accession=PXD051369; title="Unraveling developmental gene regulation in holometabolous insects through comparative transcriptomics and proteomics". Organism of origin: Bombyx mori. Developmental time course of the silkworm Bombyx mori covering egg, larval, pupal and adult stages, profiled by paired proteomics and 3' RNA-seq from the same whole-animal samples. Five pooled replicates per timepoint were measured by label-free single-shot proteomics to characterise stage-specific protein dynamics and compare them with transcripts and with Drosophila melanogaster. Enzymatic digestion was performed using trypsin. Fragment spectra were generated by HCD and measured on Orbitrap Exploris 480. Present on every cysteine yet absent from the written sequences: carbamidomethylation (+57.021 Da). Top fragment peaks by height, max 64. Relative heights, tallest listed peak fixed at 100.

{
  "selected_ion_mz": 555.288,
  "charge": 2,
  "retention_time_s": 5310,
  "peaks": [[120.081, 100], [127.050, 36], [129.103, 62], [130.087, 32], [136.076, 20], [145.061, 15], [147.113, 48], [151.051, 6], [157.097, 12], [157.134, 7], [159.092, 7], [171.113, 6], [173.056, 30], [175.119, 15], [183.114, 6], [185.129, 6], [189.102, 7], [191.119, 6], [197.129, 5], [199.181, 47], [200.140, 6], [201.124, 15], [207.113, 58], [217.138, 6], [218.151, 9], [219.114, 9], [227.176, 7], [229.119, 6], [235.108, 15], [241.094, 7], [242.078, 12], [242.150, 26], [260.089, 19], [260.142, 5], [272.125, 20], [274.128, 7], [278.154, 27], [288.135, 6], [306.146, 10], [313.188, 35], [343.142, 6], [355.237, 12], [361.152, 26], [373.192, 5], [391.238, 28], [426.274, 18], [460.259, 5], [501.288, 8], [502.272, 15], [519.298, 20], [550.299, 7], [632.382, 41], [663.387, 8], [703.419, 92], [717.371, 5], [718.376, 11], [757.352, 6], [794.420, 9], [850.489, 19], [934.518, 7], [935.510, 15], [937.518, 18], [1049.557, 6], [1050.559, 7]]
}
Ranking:
#1 GDSFALQLMK: 0.99
Chemical formula: C49H80N12O15S
Monoisotopic mass: 1108.5587 Da
Matched intensity: 69%
Bond coverage: 8 of 9
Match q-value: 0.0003
Precursor neutral mass: 1108.561 Da
Matched peaks: 120.081 immonium F | 129.103 y1-H2O | 130.087 y1-NH3 | 145.061 a2 | 147.113 y1 | 157.134 AL-CO internal | 173.056 b2 | 185.129 AL internal | 191.119 FA-CO internal | 207.113 SF-CO internal | 219.114 FA internal | 235.108 SF internal | 242.078 b3-H2O | 242.150 LQ internal | 260.089 b3 | 260.142 y2-H2O | 278.154 y2 | 288.135 SFA-H2O internal | 306.146 SFA internal | 313.188 ALQ internal | 355.237 LQL internal | 373.192 QLM internal | 391.238 y3 | 426.274 ALQL internal | 460.259 y8-H2O^2+ | 501.288 y4-H2O | 502.272 y4-NH3 | 519.298 y4 | 632.382 y5 | 703.419 y6 | 850.489 y7 | 937.518 y8